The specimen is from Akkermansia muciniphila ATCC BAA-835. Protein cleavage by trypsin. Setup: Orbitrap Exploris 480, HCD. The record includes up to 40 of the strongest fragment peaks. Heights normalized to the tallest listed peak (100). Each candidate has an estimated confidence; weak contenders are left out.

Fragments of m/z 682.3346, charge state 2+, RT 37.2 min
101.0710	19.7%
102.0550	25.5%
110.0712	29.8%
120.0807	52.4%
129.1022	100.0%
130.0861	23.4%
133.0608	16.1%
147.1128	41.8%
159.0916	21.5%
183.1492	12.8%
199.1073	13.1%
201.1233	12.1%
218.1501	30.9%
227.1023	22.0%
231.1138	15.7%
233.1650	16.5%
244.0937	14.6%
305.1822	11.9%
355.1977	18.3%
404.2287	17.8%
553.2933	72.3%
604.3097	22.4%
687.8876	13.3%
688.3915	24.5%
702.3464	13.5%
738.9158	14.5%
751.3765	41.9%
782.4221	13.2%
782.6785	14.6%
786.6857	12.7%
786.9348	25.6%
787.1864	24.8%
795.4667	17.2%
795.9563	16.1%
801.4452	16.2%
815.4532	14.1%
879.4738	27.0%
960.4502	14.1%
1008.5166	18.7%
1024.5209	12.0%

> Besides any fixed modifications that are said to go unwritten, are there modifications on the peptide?
Yes, it has cyclisation to pyroglutamate on the N-terminus.

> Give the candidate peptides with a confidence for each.
(pyro)-QFPEKFAEWAK
Reliability: probable, 90%
Not ruled out: -

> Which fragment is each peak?
| m/z | ion |
|---|---|
| 101.0710 | Q immonium |
| 102.0550 | E immonium |
| 120.0807 | F immonium |
| 129.1022 | y1-H2O |
| 130.0861 | y1-NH3 |
| 147.1128 | y1 |
| 159.0916 | W immonium |
| 199.1073 | int. PE-CO |
| 201.1233 | y2-NH3 |
| 218.1501 | y2 |
| 227.1023 | int. PE |
| 231.1138 | a2 |
| 355.1977 | int. PEK |
| 404.2287 | y3 |
| 553.2933 | y9++ |
| 604.3097 | y5 |
| 702.3464 | int. PEKFAE |
| 751.3765 | y6 |
| 879.4738 | y7 |
| 960.4502 | b8 |
| 1008.5166 | y8 |

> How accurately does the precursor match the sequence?
Expected m/z 682.3377; deviation -4.5 ppm.

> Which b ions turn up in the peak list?
b8.

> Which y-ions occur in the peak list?
y1, y2, y3, y5, y6, y7, y8 and y9.

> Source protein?
Non-specific serine/threonine protein kinase (Amuc_1769, B2UMN1), residues 539 to 549.